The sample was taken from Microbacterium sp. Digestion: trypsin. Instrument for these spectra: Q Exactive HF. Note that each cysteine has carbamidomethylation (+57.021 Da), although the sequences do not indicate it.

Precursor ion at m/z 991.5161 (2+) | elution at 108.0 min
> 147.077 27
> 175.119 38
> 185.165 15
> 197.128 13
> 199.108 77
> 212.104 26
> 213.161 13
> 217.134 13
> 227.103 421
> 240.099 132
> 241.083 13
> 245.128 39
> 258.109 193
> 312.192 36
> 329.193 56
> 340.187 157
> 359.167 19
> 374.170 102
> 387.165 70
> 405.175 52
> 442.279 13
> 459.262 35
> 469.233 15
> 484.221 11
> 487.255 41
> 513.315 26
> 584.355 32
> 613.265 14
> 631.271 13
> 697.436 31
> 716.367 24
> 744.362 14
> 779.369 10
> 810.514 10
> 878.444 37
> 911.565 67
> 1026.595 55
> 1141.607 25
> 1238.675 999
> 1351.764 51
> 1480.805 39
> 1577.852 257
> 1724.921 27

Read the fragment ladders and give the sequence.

The precursor at m/z 991.5161 with charge 2+ has a neutral mass of 1981.018 Da.

y series from the C-terminal end, starting value H2O + H+ (19.018):
y1 175.119: +156.101 = R
y3 329.193: +154.074 = perhaps G + P (order unknown)
y4 442.279: +113.086 = L/I
y5 513.315: +71.036 = A
y6 584.355: +71.040 = A
y7 697.436: +113.081 = L/I
y8 810.514: +113.078 = L/I
y9 911.565: +101.051 = T
y10 1026.595: +115.030 = D
y11 1141.607: +115.012 = D
y12 1238.675: +97.068 = P
y13 1351.764: +113.089 = L/I
y14 1480.805: +129.041 = E
y15 1577.852: +97.047 = P
y16 1724.921: +147.069 = F
Last y ion to MH+: 257.10 = perhaps A + W, or E + Q (order unknown)

The b-ion series, read from the N-terminus, with a start of 1.007 (one proton):
b2 258.109: +257.102 = perhaps A + W, or C(+57.02) + P, or E + Q (order unknown)
b3 405.175: +147.066 = F
b5 631.271: +226.096 = perhaps E + P (order unknown)
b6 744.362: +113.091 = L/I

What the steps support is [257.102 Da]FPELPDDTLLAAL[154.074 Da]R; they leave the rest open. I and L are not distinguished.

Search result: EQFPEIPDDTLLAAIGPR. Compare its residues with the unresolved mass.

EQ weighs 257.101, for the gap of 257.102.
GP weighs 154.074, for the gap of 154.074.
The whole peptide comes to 1981.016 Da, against 1981.018 measured.

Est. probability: 99%
Peaks accounted for:
175.119 y1
329.193 y3
442.279 y4
513.315 y5
584.355 y6
697.436 y7
810.514 y8
911.565 y9
1026.595 y10
1141.607 y11
1238.675 y12
1351.764 y13
1480.805 y14
1577.852 y15
1724.921 y16
258.109 b2
405.175 b3
631.271 b5
744.362 b6
240.099 b2-H2O
241.083 b2-NH3
387.165 b3-H2O
484.221 b4-H2O
613.265 b5-H2O
716.367 a6
199.108 PE-CO internal
217.134 FP-CO internal
227.103 PE internal
245.128 FP internal
340.187 PEI internal
374.170 FPE internal
487.255 FPEI internal